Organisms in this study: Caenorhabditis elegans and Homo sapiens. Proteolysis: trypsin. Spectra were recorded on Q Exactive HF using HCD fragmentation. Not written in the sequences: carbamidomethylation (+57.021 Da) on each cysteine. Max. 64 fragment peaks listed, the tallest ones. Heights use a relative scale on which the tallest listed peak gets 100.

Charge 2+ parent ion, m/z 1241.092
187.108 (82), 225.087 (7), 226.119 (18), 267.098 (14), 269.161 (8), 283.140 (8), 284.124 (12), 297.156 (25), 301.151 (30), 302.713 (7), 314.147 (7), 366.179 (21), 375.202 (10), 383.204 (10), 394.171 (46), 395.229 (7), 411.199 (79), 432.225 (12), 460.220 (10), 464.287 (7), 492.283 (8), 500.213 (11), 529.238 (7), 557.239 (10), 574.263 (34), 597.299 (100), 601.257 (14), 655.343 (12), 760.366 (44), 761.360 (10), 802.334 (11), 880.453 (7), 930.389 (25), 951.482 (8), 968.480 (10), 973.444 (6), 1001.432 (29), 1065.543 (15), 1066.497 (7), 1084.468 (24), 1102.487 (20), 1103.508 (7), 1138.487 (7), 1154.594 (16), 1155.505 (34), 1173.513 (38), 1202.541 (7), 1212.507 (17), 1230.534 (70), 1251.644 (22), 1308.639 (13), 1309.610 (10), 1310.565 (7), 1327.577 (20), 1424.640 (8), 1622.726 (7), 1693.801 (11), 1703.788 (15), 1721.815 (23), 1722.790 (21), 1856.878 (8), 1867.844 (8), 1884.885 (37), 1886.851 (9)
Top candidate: TSSSHTSNQATAGPPPTVYPAGANPA
Estimated probability: 0.99
Other candidates: none close
Mods: none
Explained intensity: 74%
Bond coverage: 16 of 25
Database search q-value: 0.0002
Protein: MARVEL domain-containing protein (C18E9.9, Q18089)
Precursor neutral mass: 2480.169 Da
Marked peaks:
- y2, 187.108
- AGP internal, 226.119
- y3-18, 283.140
- y3-17, 284.124
- PAGA internal, 297.156
- y3, 301.151
- NQA internal, 314.147
- PPTV internal, 395.229
- PAGAN internal, 411.199
- PPPTV internal, 492.283
- b5, 500.213
- y7, 597.299
- b6, 601.257
- PPPTVY internal, 655.343
- y8, 760.366
- b16(2+), 761.360
- b8, 802.334
- b9, 930.389
- b10, 1001.432
- b11-18, 1084.468
- b11, 1102.487
- y12, 1154.594
- b12-18, 1155.505
- b12, 1173.513
- a13, 1202.541
- b13-18, 1212.507
- b13, 1230.534
- y13, 1251.644
- y14, 1308.639
- b14-17, 1310.565
- b14, 1327.577
- b15, 1424.640
- b17, 1622.726
- b18-18, 1703.788
- b18, 1721.815
- a19, 1856.878
- b19-17, 1867.844
- b19, 1884.885